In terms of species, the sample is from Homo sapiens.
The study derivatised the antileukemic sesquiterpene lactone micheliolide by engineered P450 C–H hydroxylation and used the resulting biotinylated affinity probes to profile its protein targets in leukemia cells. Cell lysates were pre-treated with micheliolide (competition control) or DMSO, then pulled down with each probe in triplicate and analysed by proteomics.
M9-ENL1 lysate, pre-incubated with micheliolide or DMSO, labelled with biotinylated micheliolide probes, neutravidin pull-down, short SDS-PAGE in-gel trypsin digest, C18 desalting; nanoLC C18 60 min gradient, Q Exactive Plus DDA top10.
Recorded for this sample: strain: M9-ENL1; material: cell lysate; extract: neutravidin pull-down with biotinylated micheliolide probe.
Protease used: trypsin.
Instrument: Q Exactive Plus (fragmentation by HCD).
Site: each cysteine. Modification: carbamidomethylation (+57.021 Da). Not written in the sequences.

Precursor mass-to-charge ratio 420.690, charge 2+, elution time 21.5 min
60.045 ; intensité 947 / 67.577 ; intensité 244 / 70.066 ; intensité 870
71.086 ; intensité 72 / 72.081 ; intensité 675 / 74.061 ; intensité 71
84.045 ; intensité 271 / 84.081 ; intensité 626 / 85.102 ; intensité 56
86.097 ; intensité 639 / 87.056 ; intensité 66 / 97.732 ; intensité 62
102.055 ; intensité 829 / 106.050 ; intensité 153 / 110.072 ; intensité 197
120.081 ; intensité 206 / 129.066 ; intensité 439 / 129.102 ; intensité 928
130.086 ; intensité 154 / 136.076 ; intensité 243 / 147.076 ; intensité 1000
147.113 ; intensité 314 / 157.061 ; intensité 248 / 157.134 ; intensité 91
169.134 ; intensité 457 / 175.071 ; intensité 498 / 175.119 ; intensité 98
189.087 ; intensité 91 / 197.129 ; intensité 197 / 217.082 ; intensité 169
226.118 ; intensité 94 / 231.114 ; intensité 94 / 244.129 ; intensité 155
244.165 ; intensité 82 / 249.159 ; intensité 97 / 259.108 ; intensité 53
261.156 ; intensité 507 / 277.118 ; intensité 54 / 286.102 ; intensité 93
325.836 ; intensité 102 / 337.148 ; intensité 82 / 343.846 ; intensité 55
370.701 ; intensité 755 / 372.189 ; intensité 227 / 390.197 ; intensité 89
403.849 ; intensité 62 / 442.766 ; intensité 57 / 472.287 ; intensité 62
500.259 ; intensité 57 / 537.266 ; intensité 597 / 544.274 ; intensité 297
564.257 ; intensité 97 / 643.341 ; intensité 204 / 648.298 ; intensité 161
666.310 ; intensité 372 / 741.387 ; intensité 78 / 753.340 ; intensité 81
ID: SSEFENK (99%)
Formula: C35H53N9O15 | From protein: Serine-protein kinase ATM (ATM, Q13315) | Position in protein: 2407-2413 | Taxon: Homo sapiens | Precursor neutral mass: 839.365 Da
Labelled peaks:
* 60.045 = a1
* 84.045 = imm E-H2O
* 84.081 = imm K-NH3
* 87.056 = imm N
* 102.055 = imm E
* 120.081 = imm F
* 129.102 = y1-H2O
* 130.086 = y1-NH3
* 147.076 = a2
* 147.113 = y1
* 157.061 = b2-H2O
* 175.071 = b2
* 244.129 = y2-NH3
* 261.156 = y2
* 286.102 = b3-H2O
* 372.189 = y3-H2O
* 390.197 = y3
* 537.266 = y4
* 648.298 = y5-H2O
* 666.310 = y5
* 753.340 = y6